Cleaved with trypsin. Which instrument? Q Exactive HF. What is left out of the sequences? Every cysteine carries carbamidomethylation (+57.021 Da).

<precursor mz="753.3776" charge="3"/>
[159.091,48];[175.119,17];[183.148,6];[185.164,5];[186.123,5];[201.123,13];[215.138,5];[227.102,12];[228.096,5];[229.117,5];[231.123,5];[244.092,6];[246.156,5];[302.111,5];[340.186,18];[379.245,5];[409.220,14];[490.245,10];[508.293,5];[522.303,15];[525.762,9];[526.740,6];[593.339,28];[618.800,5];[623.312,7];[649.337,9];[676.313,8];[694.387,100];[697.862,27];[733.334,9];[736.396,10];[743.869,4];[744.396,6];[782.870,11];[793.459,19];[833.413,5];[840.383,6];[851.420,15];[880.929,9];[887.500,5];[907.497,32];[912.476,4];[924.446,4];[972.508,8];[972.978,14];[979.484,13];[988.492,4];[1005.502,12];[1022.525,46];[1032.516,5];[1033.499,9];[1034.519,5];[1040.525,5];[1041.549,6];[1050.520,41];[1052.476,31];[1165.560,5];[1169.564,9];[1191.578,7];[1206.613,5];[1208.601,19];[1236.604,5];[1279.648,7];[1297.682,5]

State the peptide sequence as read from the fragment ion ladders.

From precursor m/z 753.3776 and charge 3+, the neutral mass comes to 2257.111 Da.

For the y series, read from the C-terminus and start from water plus a proton (19.018):
y1 175.119: +156.101 = R
y2 246.156: +71.037 = A
y3 409.220: +163.064 = Y
y4 522.303: +113.083 = L/I
y5 593.339: +71.036 = A
y6 694.387: +101.048 = T
y7 793.459: +99.072 = V
y8 907.497: +114.038 = N
y9 1022.525: +115.028 = D
y10 1208.601: +186.076 = W
y11 1279.648: +71.047 = A
What is left from the last y ion to MH+: 978.47 = unidentified residues

The b ladder begins at 1.007 (a proton) and is read from the N-terminus:
b? 379.245: +378.238 = unidentified residues
b? 508.293: +129.048 = E
b? 623.312: +115.019 = D
b? 736.396: +113.084 = L/I
b? 851.420: +115.024 = D
b? 979.484: +128.064 = Q
b? 1050.520: +71.036 = A
b? 1236.604: +186.084 = W

These singly charged ions give only part of the sequence: {378.238}EDLDQAWDNVTALYAR. Leu and Ile weigh the same, so both are written L.

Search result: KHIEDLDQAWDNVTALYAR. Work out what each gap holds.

378.238 Da is KHI, whose residues add up to 378.238.
Peptide mass: 2257.113 Da (calculated).

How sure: 99%
Assigned peaks: [(159.091, "immonium W"), (175.119, "y1"), (201.123, "internal-VT"), (229.117, "internal-DL"), (244.092, "internal-DQ"), (246.156, "y2"), (302.111, "internal-WD"), (379.245, "b3"), (409.220, "y3"), (490.245, "b8++"), (508.293, "b4"), (522.303, "y4"), (525.762, "b9++"), (593.339, "y5"), (618.800, "b10++"), (623.312, "b5"), (676.313, "b11++"), (694.387, "y6"), (733.334, "b12++"), (736.396, "b6"), (782.870, "b13++"), (793.459, "y7"), (851.420, "b7"), (907.497, "y8"), (979.484, "b8"), (1005.502, "y9-NH3"), (1022.525, "y9"), (1032.516, "b9-H2O"), (1033.499, "b9-NH3"), (1050.520, "b9"), (1191.578, "y10-NH3"), (1208.601, "y10"), (1236.604, "b10"), (1279.648, "y11")]